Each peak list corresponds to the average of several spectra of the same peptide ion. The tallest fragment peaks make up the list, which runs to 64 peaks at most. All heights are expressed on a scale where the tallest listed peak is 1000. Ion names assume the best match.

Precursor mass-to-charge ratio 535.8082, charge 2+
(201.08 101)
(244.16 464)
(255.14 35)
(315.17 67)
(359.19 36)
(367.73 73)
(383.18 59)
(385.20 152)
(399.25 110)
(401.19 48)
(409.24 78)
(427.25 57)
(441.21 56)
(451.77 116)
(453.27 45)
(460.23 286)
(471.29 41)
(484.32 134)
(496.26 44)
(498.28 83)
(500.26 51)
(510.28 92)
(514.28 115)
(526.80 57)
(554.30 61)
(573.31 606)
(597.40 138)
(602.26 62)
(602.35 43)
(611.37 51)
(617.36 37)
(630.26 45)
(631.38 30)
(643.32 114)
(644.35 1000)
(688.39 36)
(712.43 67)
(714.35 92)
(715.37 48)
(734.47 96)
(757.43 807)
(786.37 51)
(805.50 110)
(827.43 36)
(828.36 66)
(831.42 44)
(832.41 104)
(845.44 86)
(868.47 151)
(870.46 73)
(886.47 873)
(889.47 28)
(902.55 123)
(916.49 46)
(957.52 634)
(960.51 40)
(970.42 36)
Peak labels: {"y2": 244.16, "y3": 359.19, "y4": 460.23, "y5": 573.31, "y6": 644.35, "y7": 757.43, "y8": 886.47, "y9": 957.52, "b4": 427.25, "b5": 498.28, "b6": 611.37, "b8": 827.43, "y8-H2O": 868.47, "b4-H2O": 409.24, "a4": 399.25, "p-H2O^2": 526.80, "internal AE": 201.08, "internal AEIA": 385.20, "internal ALTD": 401.19}
Hits:
1. LAEIALTDPK (high)
Share of listed intensity explained: 68%; Residues the ladder does not order: P9-K10

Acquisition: Biological source: Zea mays. Fragmented by CID.